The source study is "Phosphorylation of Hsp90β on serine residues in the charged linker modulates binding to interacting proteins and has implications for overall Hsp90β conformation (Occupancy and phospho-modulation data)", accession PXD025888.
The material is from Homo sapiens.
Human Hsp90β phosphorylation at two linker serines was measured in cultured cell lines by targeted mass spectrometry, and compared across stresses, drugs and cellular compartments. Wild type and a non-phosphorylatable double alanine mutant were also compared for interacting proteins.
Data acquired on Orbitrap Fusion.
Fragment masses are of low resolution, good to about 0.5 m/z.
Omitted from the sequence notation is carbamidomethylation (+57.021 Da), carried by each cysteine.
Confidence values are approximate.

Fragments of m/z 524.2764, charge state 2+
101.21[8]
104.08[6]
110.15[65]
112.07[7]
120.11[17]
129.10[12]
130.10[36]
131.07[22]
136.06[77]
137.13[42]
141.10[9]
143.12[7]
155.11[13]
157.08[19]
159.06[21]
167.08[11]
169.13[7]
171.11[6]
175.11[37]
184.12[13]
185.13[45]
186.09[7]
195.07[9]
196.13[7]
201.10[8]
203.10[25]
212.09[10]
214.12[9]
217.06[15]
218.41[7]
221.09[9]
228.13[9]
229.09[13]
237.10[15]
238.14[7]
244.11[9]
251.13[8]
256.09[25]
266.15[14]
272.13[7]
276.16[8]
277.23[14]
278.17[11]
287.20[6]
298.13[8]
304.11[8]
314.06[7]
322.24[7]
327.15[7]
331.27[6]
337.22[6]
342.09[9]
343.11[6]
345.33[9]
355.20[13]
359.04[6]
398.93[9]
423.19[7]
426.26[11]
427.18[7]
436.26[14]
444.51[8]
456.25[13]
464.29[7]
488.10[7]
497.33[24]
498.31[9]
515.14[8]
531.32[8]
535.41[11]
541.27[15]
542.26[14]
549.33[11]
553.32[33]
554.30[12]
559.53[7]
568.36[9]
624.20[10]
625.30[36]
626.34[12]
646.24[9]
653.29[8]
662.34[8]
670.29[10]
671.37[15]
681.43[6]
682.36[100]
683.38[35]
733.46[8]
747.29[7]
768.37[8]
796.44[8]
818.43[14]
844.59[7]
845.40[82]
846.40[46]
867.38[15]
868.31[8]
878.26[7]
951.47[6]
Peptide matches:
  TTYGGAAAAVR(+10): 99%
PTMs: a heavy SILAC label on R11; Formula: C38[13C]6H72N10[15N]4O15; Mass error: -0.2 ppm; Explained intensity: 39%; Bonds covered: 8 of 10; Observed mass: 1046.538 Da
Ions assigned: 136.06 (Y immonium), 167.08 (y1-H2O), 175.11 (a2), 185.13 (y1), 203.10 (b2), 266.15 (y2-H2O), 337.22 (y3-H2O), 355.20 (y3), 423.19 (b4), 426.26 (y4), 497.33 (y5), 498.31 (y5+i), 568.36 (y6), 625.30 (y7), 626.34 (y7+i), 682.36 (y8), 683.38 (y8+i), 845.40 (y9), 846.40 (y9+i)